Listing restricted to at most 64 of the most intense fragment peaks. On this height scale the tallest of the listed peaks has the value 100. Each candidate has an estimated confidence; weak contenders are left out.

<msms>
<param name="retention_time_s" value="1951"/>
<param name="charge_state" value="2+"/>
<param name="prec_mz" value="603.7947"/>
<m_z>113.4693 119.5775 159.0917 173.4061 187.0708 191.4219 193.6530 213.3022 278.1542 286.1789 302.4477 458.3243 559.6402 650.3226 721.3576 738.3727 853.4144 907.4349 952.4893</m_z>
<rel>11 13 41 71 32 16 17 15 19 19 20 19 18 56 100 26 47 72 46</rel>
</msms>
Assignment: GELWAASVDMK - 99%
Molecular formula: C53H83N13O17S; Monoisotopic mass: 1205.5751 Da; Bonds covered: 5 of 10; Protein match: Anion-transporting ATPase (FEAC_18510, A0A0D8FVU0); Position in protein: 80-90; Taxon: Ferrimicrobium acidiphilum
Explained peaks:
721.3576 y7
907.4349 y8
650.3226 y6
159.0917 imm(W)
187.0708 b2
278.1542 y2

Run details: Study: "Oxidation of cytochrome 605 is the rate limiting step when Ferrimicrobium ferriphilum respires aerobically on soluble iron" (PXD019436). Sample source (organism): Ferrimicrobium acidiphilum DSM 19497. Recorded for this sample: strain: DSM 19497; material: cells. Digest: trypsin. Precursors were fragmented using HCD; instrument: Orbitrap Fusion.